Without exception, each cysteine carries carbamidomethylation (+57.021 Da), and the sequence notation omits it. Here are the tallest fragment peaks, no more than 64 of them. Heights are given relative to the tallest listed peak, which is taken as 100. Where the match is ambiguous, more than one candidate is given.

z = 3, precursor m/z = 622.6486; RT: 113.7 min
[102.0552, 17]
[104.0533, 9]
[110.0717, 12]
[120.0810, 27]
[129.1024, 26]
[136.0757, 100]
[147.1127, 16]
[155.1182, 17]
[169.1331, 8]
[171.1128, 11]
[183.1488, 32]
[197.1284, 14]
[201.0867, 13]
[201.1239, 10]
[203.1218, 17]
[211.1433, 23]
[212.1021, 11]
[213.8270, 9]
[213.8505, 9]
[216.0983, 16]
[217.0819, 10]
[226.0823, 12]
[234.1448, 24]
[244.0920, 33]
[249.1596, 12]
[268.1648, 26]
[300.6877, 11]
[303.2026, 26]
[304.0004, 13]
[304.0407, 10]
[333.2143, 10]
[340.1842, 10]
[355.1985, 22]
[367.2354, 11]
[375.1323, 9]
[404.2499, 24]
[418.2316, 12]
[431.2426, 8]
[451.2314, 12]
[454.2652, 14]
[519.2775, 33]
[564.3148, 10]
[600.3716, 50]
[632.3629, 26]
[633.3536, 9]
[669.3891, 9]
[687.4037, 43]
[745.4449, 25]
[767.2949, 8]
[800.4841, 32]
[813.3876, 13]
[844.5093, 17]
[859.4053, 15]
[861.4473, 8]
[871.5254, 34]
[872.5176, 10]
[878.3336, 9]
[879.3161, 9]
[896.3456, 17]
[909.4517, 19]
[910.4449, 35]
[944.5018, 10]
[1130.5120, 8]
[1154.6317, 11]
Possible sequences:
#1 NEMSSFAEVALSPVAVSK	99%
Modifications: none
Molecular formula: C81H132N20O28S
Monoisotopic mass: 1864.9241 Da
Mass error: -0.1 ppm
Share of listed intensity explained: 44%
Cleavages seen: 12 of 17
Protein's organism: Helicobacter cinaedi
Measured neutral mass: 1864.924 Da
Annotated peaks: y6+ (600.3716), y7+ (687.4037), y9+ (871.5254), b2+ (244.0920), y8+ (800.4841), immonium F (120.0810), y1-H2O+ (129.1024), int(PVA) (268.1648), y2+ (234.1448), y4+ (404.2499), int(SPVA) (355.1985), b8+ (896.3456), immonium E (102.0552), a2+ (216.0983), y1+ (147.1127), int(PVAVS) (454.2652), b2-H2O+ (226.0823), int(PVAV) (367.2354), y6++ (300.6877), y3+ (333.2143), immonium M (104.0533), b8-H2O+ (878.3336), y7-H2O+ (669.3891), b8-NH3+ (879.3161), b3+ (375.1323), b7+ (767.2949)
Looks chimeric with: EALHILDSIPIEPLGTQQVHFK/4 at m/z 622.09, with b2+ (201.0867), y3+ (431.2426), b4+ (451.2314), b5+ (564.3148), y10+ (1154.6317)

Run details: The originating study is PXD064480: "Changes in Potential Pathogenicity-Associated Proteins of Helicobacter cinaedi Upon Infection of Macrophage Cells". Source species: Helicobacter cinaedi CCUG 18818 = ATCC BAA-847. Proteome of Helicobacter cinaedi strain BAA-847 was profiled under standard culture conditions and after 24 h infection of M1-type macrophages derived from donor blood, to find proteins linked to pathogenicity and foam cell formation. Sample conditions: strain: ATCC BAA-847. Protease for the digest: trypsin. The instrument was Q Exactive HF.